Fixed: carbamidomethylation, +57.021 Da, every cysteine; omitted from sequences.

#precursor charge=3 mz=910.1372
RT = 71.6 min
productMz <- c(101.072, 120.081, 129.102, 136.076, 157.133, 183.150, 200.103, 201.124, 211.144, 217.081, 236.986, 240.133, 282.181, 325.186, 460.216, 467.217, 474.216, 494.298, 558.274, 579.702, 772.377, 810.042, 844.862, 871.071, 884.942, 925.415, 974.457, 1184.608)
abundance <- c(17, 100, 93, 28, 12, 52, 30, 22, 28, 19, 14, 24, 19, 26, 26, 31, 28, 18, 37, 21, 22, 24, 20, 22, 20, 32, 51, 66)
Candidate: SEKEPSFQLSLAINPIAMYDYALK
Probability: 0.90
Alternative assignments: none
PTMs: none | Elemental formula: C125H194N28O38S | Theoretical neutral mass: 2727.3830 Da | Precursor error: +2.5 ppm | Intensity explained: 76% | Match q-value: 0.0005 | Source protein: Outer membrane efflux protein (TPE_0412, S5ZY33) | Protein positions: 357-380 | Precursor neutral mass: 2727.390 Da
Peaks accounted for: {"494.298": "y_4", "772.377": "y_6 +YD", "974.457": "y_8 +AM", "1184.608": "y_10 +PI", "217.081": "b_2 +SE", "474.216": "b_4 +KE", "467.217": "b_8(2+)", "129.102": "y_1-H2O", "558.274": "b_10-H2O(2+)", "183.150": "int. PI-CO", "201.124": "int. LS", "211.144": "int. PI", "282.181": "int. PIA", "325.186": "int. INP", "460.216": "int. PSFQ", "101.072": "Imm-Q", "120.081": "Imm-F", "136.076": "Imm-Y"}

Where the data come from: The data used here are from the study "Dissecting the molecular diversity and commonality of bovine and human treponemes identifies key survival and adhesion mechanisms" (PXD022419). Conditions of this sample: organism: Treponema pedis; material: cell pellet. Digestion protease: trypsin. The instrument used was Q Exactive.